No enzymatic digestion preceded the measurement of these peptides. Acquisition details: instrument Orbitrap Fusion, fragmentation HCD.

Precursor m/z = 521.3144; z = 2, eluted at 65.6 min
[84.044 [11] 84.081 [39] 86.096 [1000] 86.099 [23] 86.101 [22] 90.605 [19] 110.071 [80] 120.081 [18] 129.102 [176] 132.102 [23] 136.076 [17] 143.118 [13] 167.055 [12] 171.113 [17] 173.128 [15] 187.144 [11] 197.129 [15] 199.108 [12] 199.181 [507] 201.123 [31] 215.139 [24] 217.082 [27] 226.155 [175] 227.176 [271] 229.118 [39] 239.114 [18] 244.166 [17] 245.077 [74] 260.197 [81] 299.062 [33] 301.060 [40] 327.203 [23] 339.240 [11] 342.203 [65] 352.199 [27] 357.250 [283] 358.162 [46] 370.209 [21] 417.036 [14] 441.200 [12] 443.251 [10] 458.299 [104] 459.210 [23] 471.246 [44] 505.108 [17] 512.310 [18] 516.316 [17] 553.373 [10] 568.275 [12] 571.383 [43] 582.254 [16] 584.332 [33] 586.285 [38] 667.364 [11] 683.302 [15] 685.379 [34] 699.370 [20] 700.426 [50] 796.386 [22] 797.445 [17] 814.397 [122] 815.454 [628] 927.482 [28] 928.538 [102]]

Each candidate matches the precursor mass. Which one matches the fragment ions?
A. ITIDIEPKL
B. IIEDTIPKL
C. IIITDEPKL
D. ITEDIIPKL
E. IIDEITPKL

E = IIDEITPKL.

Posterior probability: 0.99
Peak identities: imm. E-H2O = 84.044 | imm. K-NH3 = 84.081 | imm. L/I = 86.096 | y1 = 132.102 | TP-CO internal = 171.113 | IT-CO internal = 187.144 | IT-H2O internal = 197.129 | TP internal = 199.108 | a2 = 199.181 | ID-CO internal = 201.123 | IT internal = 215.139 | DE-CO internal = 217.082 | PK internal = 226.155 | b2 = 227.176 | ID internal = 229.118 | DE internal = 245.077 | y2 = 260.197 | TPK internal = 327.203 | y3-H2O = 339.240 | b3 = 342.203 | y3 = 357.250 | IDE internal = 358.162 | a4 = 443.251 | y4 = 458.299 | DEIT internal = 459.210 | b4 = 471.246 | precursor-H2O 2+ = 512.310 | y5-H2O = 553.373 | y5 = 571.383 | b5 = 584.332 | b6-H2O = 667.364 | b6 = 685.379 | y6 = 700.426 | y7-H2O = 797.445 | y7 = 815.454 | y8 = 928.538
Likely interfering peptide: ILDISEHTL (2+), giving y3 = 370.209 | y5 = 586.285 | y6 = 699.370 | y7 = 814.397 | y8 = 927.482